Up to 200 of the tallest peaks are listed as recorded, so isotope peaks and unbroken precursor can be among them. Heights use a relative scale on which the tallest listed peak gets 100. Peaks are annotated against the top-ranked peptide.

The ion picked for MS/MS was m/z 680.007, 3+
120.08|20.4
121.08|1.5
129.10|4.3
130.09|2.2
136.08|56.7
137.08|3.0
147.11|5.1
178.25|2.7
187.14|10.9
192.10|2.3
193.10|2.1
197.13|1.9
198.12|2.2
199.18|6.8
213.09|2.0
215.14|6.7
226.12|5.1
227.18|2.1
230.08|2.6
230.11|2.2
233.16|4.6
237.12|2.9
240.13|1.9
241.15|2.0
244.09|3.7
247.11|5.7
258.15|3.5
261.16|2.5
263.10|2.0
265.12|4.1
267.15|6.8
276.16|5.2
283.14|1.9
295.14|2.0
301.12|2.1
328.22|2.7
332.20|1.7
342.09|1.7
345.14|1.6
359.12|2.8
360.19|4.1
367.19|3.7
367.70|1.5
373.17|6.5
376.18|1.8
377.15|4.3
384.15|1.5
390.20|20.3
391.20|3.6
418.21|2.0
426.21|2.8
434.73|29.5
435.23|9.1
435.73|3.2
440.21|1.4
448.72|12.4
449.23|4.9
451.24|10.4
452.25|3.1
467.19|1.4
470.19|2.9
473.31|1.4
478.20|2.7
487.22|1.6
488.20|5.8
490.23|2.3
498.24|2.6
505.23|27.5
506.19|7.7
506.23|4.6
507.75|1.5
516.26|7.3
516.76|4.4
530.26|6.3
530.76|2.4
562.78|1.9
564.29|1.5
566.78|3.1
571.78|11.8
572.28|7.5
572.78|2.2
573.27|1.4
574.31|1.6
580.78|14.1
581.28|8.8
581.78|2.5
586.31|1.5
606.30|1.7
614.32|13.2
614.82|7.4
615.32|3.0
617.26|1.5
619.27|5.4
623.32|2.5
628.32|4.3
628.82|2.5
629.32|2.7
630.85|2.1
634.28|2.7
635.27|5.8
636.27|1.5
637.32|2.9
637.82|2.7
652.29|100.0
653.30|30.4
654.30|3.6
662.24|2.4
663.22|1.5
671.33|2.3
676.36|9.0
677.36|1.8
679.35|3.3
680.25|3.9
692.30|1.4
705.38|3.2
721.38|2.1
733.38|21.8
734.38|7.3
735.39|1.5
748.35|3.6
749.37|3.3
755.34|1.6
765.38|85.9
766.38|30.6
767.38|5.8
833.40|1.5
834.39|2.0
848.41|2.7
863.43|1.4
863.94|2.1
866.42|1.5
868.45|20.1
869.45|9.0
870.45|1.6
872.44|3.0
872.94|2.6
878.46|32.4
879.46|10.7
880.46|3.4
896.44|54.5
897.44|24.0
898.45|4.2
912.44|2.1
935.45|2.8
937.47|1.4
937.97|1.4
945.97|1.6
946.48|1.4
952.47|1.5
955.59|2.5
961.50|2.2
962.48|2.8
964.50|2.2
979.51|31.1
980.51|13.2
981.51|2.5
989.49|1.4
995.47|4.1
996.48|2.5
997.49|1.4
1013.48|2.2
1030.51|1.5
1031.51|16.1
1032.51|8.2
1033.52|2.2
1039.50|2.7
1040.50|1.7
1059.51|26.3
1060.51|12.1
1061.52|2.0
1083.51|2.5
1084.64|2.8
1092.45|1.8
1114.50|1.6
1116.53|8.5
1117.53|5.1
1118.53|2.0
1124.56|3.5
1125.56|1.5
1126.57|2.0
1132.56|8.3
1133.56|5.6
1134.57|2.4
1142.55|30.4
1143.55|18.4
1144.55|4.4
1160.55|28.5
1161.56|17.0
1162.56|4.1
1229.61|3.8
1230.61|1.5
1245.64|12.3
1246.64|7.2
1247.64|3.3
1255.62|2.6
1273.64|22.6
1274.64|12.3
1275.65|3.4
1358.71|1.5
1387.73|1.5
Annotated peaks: F immonium 120.08 | F immonium isotope 121.08 | y1-H2O 129.10 | y1-NH3 130.09 | Y immonium 136.08 | Y immonium isotope 137.08 | y1 147.11 | int(TL-CO) 187.14 | int(TL-H2O) 197.13 | int(PQ-CO) 198.12 | int(LI-CO) 199.18 | int(TL) 215.14 | int(PQ) 226.12 | int(LI) 227.18 | int(DN) 230.08 | int(IF-CO) 233.16 | int(YT-CO) 237.12 | int(NE) 244.09 | int(YT-H2O) 247.11 | y2-H2O 258.15 | int(IF) 261.16 | int(FD) 263.10 | int(YT) 265.12 | a2 267.15 | y2 276.16 | int(PQG) 283.14 | b2 295.14 | int(TLI) 328.22 | int(DNE) 359.12 | b6++ 367.19 | b6++ isotope 367.70 | y3-NH3 373.17 | int(IFD) 376.18 | int(FDN) 377.15 | y3 390.20 | y3 isotope 391.20 | b7-NH3++ 440.21 | b7++ 448.72 | b7++ isotope 449.23 | b3 451.24 | b3 isotope 452.25 | y4-H2O 487.22 | y4-NH3 488.20 | int(IFDN) 490.23 | y4 505.23 | int(FDNE) 506.19 | y4 isotope 506.23 | b8++ 530.26 | b8++ isotope 530.76 | y9-H2O++ 562.78 | b9-H2O++ 571.78 | b9-H2O++ isotope 572.28 | b9-H2O++ 2nd isotope 572.78 | b9++ 580.78 | b9++ isotope 581.28 | b9++ 2nd isotope 581.78 | b10-H2O++ 628.32 | b10-H2O++ isotope 628.82 | b10-H2O++ 2nd isotope 629.32 | y5-H2O 634.28 | y5-NH3 635.27 | y5-NH3 isotope 636.27 | b10++ 637.32 | b10++ isotope 637.82 | y5 652.29 | y5 isotope 653.30 | y5 2nd isotope 654.30 | b5 676.36 | b5 isotope 677.36 | a6 705.38 | b6 733.38 | b6 isotope 734.38 | b6 2nd isotope 735.39 | y6-NH3 748.35 | y6 765.38 | y6 isotope 766.38 | y6 2nd isotope 767.38 | y14-H2O++ 863.43 | y14-H2O++ isotope 863.94 | a7 868.45 | a7 isotope 869.45 | a7 2nd isotope 870.45 | y14++ 872.44 | y14++ isotope 872.94 | y7 878.46 | y7 isotope 879.46 | y7 2nd isotope 880.46 | b7 896.44 | b7 isotope 897.44 | b7 2nd isotope 898.45 | y15++ 945.97 | y15++ isotope 946.48 | y8-H2O 961.50 | y8-NH3 962.48 | y8 979.51 | y8 isotope 980.51 | y8 2nd isotope 981.51 | a8 1031.51 | a8 isotope 1032.51 | a8 2nd isotope 1033.52 | b8 1059.51 | b8 isotope 1060.51 | b8 2nd isotope 1061.52 | y9-H2O 1124.56 | y9-H2O isotope 1125.56 | y9-H2O 2nd isotope 1126.57 | a9 1132.56 | a9 isotope 1133.56 | a9 2nd isotope 1134.57 | b9-H2O 1142.55 | b9-H2O isotope 1143.55 | b9-H2O 2nd isotope 1144.55 | b9 1160.55 | b9 isotope 1161.56 | b9 2nd isotope 1162.56 | a10 1245.64 | a10 isotope 1246.64 | a10 2nd isotope 1247.64 | b10-H2O 1255.62 | b10 1273.64 | b10 isotope 1274.64 | b10 2nd isotope 1275.65
Candidate: FFRPQGYYTLIFDNEK [0.99]
Chemical formula: C98H136N22O26; Calculated mass: 2036.9996 Da; Backbone bonds with an ion: 14 of 15; Measured neutral mass: 2036.999 Da; Stretches of unproven order: P4-Q5

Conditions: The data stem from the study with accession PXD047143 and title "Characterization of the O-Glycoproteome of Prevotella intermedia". Derived from Prevotella intermedia ATCC 25611 = DSM 20706. Recorded for this sample: strain: ATCC 25611. Proteins were digested with trypsin. The instrument was Orbitrap Fusion Lumos.